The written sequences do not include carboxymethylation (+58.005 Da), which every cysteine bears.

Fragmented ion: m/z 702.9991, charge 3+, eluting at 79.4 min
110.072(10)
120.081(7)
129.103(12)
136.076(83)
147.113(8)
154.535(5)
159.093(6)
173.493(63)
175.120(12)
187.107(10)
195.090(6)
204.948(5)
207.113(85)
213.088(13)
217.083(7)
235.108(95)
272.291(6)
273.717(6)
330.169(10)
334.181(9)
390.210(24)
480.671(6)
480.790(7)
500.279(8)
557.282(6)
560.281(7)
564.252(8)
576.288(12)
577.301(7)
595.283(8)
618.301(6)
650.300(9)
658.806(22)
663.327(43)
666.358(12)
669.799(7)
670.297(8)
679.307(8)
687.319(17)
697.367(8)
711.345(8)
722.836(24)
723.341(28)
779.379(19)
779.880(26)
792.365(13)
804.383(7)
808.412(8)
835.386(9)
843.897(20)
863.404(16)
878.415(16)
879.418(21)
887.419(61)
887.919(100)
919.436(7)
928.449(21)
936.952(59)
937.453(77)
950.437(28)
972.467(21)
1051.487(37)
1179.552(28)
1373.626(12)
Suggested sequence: YAVSELAGHQTSAESWGTGR 99%
Modifications: none | Elemental formula: C90H135N27O32 | Share of listed intensity explained: 79% | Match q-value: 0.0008 | Organism: Homo sapiens | Cleavage: one end was not made by the enzyme | Stretches of unproven order: T18-G19
Annotated peaks:
110.072(10) (immonium H)
120.081(7) (n/a)
129.103(12) (n/a)
136.076(83) (immonium Y)
147.113(8) (n/a)
154.535(5) (n/a)
159.093(6) (immonium W)
173.493(63) (n/a)
175.120(12) (y1)
187.107(10) (internal VS)
195.090(6) (internal GH)
204.948(5) (n/a)
207.113(85) (a2)
213.088(13) (n/a)
217.083(7) (internal SE)
235.108(95) (b2)
272.291(6) (n/a)
273.717(6) (n/a)
330.169(10) (internal SEL)
334.181(9) (b3)
390.210(24) (y4)
480.671(6) (n/a)
480.790(7) (n/a)
500.279(8) (n/a)
557.282(6) (n/a)
560.281(7) (n/a)
564.252(8) (n/a)
576.288(12) (y5)
577.301(7) (n/a)
595.283(8) (n/a)
618.301(6) (n/a)
650.300(9) (y12-NH3 2+)
658.806(22) (y12 2+)
663.327(43) (b6)
666.358(12) (n/a)
669.799(7) (n/a)
670.297(8) (n/a)
679.307(8) (n/a)
687.319(17) (y13 2+)
697.367(8) (n/a)
711.345(8) (n/a)
722.836(24) (b14 2+)
723.341(28) (b14 2+ isotope)
779.379(19) (y15 2+)
779.880(26) (y15 2+ isotope)
792.365(13) (y7)
804.383(7) (n/a)
808.412(8) (n/a)
835.386(9) (y16-NH3 2+)
843.897(20) (y16 2+)
863.404(16) (y8)
878.415(16) (y17-H2O 2+)
879.418(21) (n/a)
887.419(61) (y17 2+)
887.919(100) (b17 2+)
919.436(7) (n/a)
928.449(21) (b9)
936.952(59) (y18 2+)
937.453(77) (y18 2+ isotope)
950.437(28) (y9)
972.467(21) (y19 2+)
1051.487(37) (y10)
1179.552(28) (y11)
1373.626(12) (y13)

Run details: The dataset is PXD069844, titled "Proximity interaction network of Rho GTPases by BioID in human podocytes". Sample species: Homo sapiens. BioID proximity labelling in immortalized human podocytes with BirA-tagged RhoA, Rac1 and Cdc42 baits. Baits cover wild-type, nucleotide-free and constitutively active forms to map interactors of each nucleotide state. Digestion protease: trypsin. Spectrometer: Orbitrap Fusion.